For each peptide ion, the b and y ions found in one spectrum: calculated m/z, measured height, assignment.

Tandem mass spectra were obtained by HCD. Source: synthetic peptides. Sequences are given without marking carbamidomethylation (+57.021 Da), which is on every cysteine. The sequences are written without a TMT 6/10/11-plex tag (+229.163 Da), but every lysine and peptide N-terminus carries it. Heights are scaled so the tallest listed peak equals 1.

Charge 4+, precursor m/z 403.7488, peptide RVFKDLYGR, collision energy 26
<peaks>
175.119/0.03 "y1",
193.639/0.03 "b1^2+",
232.140/0.05 "y2",
330.560/0.01 "b4^3+",
368.903/1.00 "b5^3+",
395.204/0.11 "y3",
406.597/0.05 "b6^3+",
460.952/0.04 "b7^3+",
479.959/0.08 "b8^3+",
490.790/0.05 "y6^2+",
508.288/0.36 "y4",
564.324/0.03 "y7^2+",
613.858/0.03 "y8^2+",
623.315/0.05 "y5"
</peaks>

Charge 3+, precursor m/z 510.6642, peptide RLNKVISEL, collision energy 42
<peaks>
132.102/0.78 "y1",
193.639/0.37 "b1^2+",
261.145/0.04 "y2",
307.203/0.15 "b3^2+",
348.177/0.11 "y3",
386.271/0.33 "b1",
485.832/0.85 "b4^2+",
499.355/0.44 "b2",
535.366/1.00 "b5^2+",
591.908/0.37 "b6^2+",
613.398/0.56 "b3",
635.424/0.26 "b7^2+",
699.945/0.11 "b8^2+"
</peaks>

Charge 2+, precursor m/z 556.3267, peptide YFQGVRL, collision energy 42
<peaks>
132.102/0.20 "y1",
288.203/0.14 "y2",
387.271/0.04 "y3",
393.234/0.83 "b1",
444.293/0.15 "y4",
540.302/0.67 "b2",
572.352/0.10 "y5",
668.361/0.44 "b3",
719.420/0.24 "y6",
725.382/1.00 "b4",
824.450/0.24 "b5"
</peaks>

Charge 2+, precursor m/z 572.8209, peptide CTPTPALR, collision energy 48
<peaks>
175.119/1.00 "y1",
288.203/0.05 "y2",
390.201/0.49 "b1",
456.293/0.19 "y4",
491.249/0.50 "b2",
654.393/0.18 "y6",
689.349/0.30 "b4",
755.441/0.04 "y7",
857.439/0.05 "b6"
</peaks>

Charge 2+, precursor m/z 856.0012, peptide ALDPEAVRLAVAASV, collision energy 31
<peaks>
205.118/0.02 "y2",
301.207/0.11 "b1",
414.291/0.09 "b2",
529.318/1.00 "b3",
541.314/0.03 "b8^2+",
597.856/0.01 "b9^2+",
633.374/0.03 "b10^2+",
682.909/0.05 "b11^2+",
718.427/0.07 "b12^2+",
753.946/0.12 "b13^2+",
755.414/0.04 "b5",
797.462/0.13 "b14^2+",
826.451/0.04 "b6",
885.552/0.01 "y9",
925.519/0.01 "b7",
956.589/0.05 "y10",
1182.684/0.73 "y12",
1297.711/0.06 "y13",
1410.795/0.04 "y14"
</peaks>

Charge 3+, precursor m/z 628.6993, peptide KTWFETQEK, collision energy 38
<peaks>
294.218/0.18 "b1^2+",
344.742/0.42 "b2^2+",
367.716/0.02 "y4^2+",
376.276/0.80 "y1",
437.781/0.80 "b3^2+",
505.318/0.55 "y2",
511.315/0.50 "b4^2+",
575.837/1.00 "b5^2+",
587.428/0.18 "b1",
626.361/0.41 "b6^2+",
633.377/0.46 "y3",
688.476/0.09 "b2",
690.390/0.29 "b7^2+",
734.425/0.63 "y4",
754.911/0.17 "b8^2+",
863.467/0.92 "y5",
874.555/0.10 "b3",
1010.536/0.24 "y6",
1021.624/0.07 "b4",
1150.666/0.11 "b5",
1196.615/0.08 "y7",
1251.714/0.04 "b6",
1297.663/0.09 "y8",
1379.772/0.03 "b7"
</peaks>

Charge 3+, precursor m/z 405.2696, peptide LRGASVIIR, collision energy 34
<peaks>
175.119/1.00 "y1",
201.147/0.02 "y3^2+",
250.181/0.21 "b2^2+",
250.681/0.11 "y4^2+",
278.692/0.03 "b3^2+",
288.203/0.20 "y2",
314.211/0.02 "b4^2+",
343.254/0.17 "b1",
357.727/0.24 "b5^2+",
358.227/0.10 "y7^2+",
401.287/0.46 "y3",
407.261/0.46 "b6^2+",
436.277/0.05 "y8^2+",
463.803/0.27 "b7^2+",
500.355/0.18 "y4",
587.388/0.23 "y5",
658.425/0.07 "y6",
714.446/0.12 "b5",
715.446/0.28 "y7",
813.514/0.21 "b6",
926.598/0.07 "b7"
</peaks>

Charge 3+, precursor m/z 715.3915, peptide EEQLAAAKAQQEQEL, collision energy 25
<peaks>
132.102/0.06 "y1",
261.145/0.06 "y2",
359.213/0.01 "b1",
389.203/0.09 "y3",
518.246/0.03 "y4",
616.314/0.13 "b3",
646.304/0.06 "y5",
650.387/1.00 "b8^2+",
685.906/0.63 "b9^2+",
729.398/0.14 "b4",
749.935/0.85 "b10^2+",
774.363/0.03 "y6",
800.435/0.16 "b5",
813.964/0.59 "b11^2+",
845.400/0.03 "y7",
871.472/0.08 "b6",
878.486/0.51 "b12^2+",
942.509/0.40 "b7",
1007.036/0.07 "b14^2+",
1202.658/0.03 "y8",
1273.695/0.02 "y9"
</peaks>

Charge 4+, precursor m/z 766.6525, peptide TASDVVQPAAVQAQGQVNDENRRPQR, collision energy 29
<peaks>
175.119/0.02 "y1",
331.218/0.02 "b1",
400.230/0.04 "y3",
413.741/0.01 "y6^2+",
478.263/0.05 "y7^2+",
489.287/0.02 "b3",
556.331/0.01 "y4",
599.302/0.02 "y15^3+",
604.314/0.55 "b4",
632.325/0.03 "y16^3+",
656.004/0.02 "y17^3+",
679.683/0.01 "y18^3+",
703.382/1.00 "b5",
706.361/0.05 "y11^2+",
712.034/0.32 "y19^3+",
734.872/0.07 "y12^2+",
754.720/0.01 "y20^3+",
798.901/0.08 "y13^2+",
802.451/0.58 "b6",
834.420/0.15 "y14^2+",
898.449/0.20 "y15^2+",
930.509/0.46 "b7",
947.983/0.13 "y16^2+",
955.518/0.05 "y7",
983.502/0.19 "y17^2+",
1019.020/0.11 "y18^2+",
1067.547/0.90 "y19^2+",
1070.545/0.01 "y8",
1098.599/0.02 "b9",
1131.576/0.09 "y20^2+",
1169.636/0.02 "b10",
1268.705/0.01 "b11"
</peaks>